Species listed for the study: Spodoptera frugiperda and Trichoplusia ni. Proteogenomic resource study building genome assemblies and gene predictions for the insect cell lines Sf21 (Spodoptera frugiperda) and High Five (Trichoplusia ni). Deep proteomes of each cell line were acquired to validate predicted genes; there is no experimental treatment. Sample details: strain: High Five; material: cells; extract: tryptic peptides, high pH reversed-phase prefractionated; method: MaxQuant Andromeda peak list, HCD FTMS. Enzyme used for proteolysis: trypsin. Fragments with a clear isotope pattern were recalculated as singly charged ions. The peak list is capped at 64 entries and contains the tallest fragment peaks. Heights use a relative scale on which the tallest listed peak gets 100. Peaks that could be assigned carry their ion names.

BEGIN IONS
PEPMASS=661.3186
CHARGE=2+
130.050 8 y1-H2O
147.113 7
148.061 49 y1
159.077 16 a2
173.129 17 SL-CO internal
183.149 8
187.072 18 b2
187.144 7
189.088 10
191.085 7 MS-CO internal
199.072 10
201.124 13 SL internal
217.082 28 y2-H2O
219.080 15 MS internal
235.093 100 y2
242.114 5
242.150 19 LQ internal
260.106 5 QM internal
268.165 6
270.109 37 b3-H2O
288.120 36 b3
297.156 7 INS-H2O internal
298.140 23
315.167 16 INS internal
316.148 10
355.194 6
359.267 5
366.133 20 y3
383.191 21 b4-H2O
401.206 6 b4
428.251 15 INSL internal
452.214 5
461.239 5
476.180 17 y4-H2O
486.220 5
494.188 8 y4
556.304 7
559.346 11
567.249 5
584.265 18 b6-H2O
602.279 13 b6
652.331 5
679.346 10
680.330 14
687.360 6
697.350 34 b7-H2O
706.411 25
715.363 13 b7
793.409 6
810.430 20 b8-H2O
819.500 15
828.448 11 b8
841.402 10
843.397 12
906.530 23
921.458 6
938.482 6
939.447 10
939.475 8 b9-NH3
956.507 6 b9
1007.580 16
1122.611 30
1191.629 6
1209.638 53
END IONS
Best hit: DATINSLLQMSE
Chance of being right: 0.99
Mods: none | Molecular formula: C54H92N14O22S | Calculated monoisotopic mass: 1320.6231 Da | Error: -0.4 ppm | Matched intensity: 61% | Backbone bonds with an ion: 9 of 11 | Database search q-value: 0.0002 | Neutral mass: 1320.623 Da